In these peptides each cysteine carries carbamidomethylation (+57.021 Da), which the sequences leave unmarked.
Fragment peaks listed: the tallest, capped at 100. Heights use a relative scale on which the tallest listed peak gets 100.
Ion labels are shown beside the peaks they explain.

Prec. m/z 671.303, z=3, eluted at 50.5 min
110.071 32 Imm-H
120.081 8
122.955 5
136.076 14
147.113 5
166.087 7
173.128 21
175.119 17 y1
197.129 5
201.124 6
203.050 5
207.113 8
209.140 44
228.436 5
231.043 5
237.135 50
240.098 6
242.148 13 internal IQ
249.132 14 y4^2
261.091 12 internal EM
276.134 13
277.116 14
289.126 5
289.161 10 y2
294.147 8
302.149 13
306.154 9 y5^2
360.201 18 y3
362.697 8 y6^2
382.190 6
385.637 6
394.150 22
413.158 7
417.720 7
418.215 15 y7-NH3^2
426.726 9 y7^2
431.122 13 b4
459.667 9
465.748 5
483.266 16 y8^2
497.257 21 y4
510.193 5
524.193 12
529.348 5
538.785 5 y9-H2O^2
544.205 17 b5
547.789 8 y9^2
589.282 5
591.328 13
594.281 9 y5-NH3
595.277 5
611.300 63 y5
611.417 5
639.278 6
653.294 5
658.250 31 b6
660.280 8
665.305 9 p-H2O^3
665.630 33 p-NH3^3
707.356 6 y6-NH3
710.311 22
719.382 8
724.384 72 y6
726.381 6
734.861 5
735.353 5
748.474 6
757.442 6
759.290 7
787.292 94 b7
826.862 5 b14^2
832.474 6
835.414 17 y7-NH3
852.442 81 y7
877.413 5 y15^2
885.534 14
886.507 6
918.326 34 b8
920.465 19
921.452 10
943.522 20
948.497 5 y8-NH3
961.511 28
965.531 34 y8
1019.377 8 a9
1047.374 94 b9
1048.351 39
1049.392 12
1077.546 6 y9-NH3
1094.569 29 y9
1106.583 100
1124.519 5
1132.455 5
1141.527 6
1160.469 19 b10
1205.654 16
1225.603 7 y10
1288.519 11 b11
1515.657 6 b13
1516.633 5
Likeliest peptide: M[+15.9949]E[-18.0106]GDLNEMEIQLNHANR
How sure: 75%
Could also be: M[+15.9949]EGD[-18.0106]LNEMEIQLNHANR [10%]

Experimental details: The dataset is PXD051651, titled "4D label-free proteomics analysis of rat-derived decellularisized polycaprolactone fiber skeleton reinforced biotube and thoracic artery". The sample analysed here came from Rattus norvegicus. Recorded for this sample: material: decellularized polycaprolactone fiber reinforced biotube. The peptides result from digestion with trypsin. Mass spectrometer: Orbitrap Fusion. Fragmentation method: HCD.